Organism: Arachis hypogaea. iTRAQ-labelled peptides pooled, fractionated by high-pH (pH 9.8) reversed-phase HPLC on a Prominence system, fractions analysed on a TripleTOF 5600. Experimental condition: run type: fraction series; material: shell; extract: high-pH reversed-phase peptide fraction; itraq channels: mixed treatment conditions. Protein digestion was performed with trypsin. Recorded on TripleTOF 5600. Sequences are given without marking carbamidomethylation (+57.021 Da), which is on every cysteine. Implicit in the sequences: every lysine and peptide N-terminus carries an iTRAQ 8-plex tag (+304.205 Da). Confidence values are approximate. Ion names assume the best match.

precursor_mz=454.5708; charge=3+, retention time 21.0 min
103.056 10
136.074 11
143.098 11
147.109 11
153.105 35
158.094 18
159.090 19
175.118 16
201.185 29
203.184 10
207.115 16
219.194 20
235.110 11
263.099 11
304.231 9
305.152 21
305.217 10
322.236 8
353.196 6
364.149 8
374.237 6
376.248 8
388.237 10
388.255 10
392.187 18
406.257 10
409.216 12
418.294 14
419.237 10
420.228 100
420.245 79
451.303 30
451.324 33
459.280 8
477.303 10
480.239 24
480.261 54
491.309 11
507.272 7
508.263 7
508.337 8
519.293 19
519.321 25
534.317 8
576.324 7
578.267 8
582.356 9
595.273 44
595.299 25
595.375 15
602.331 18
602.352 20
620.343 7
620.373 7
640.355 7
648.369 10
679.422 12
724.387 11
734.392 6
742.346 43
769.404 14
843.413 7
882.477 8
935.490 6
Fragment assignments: 175.118: y1 +R, 409.216: y3 +SF, 480.261: y4 +A, 595.273: y5 +D, 742.346: y6 +F, 843.413: y7 +T, 420.245: b1 +D, 519.321: b2 +V, 620.343: b3 +T, 882.477: b5 +FD, 158.094: y1-NH3, 305.152: y2-NH3, 392.187: y3-NH3, 578.267: y5-NH3, 602.352: b3-H2O, 935.490: b6-H2O, 491.309: a2, 364.149: TFD internal, 305.217: whole tag
Possible identities:
1) DVTFDASFR [0.99]
Modified residues: only the fixed ones
Calculated mass: 1360.6930 Da
Explained intensity: 38%
Protein's organism: Arachis hypogaea
Observed mass: 1360.691 Da